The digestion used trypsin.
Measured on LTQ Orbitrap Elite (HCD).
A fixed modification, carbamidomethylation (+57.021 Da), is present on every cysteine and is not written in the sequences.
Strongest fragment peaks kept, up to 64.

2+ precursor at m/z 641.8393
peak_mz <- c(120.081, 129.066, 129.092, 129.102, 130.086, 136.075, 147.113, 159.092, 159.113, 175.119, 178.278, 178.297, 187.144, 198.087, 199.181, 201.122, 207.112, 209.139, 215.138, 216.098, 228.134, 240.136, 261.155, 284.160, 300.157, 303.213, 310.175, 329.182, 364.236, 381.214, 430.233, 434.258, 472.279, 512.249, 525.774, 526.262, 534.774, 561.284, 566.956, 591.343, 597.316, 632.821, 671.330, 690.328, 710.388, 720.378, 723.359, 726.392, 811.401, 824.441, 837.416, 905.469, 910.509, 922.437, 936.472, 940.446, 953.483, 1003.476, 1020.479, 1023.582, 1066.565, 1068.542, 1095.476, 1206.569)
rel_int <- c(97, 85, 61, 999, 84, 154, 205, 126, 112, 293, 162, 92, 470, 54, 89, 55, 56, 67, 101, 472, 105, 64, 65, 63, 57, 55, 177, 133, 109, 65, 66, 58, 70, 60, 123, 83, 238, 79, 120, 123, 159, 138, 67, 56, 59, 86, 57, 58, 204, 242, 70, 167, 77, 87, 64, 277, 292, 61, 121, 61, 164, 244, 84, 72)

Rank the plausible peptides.
TLKEAVEMAYK
Reliability: 0.99

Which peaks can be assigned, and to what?
y1 at 147.11; y2 at 310.18; y3 at 381.21; y4 at 512.25; y7 at 811.40; y8 at 940.45; y9 at 1068.54; y9++ at 534.77; b2 at 215.14; b4 at 472.28; y1-H2O at 129.10; y1-NH3 at 130.09; y8-H2O at 922.44; y9-H2O++ at 525.77; y9-NH3++ at 526.26; a2 at 187.14; internal-EAV at 300.16; internal-KEA at 329.18; immonium Y at 136.08

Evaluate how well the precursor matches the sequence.
Against the calculated m/z of 641.8392, the error is +0.1 ppm.

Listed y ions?
y1, y2, y3, y4, y7, y8 and y9.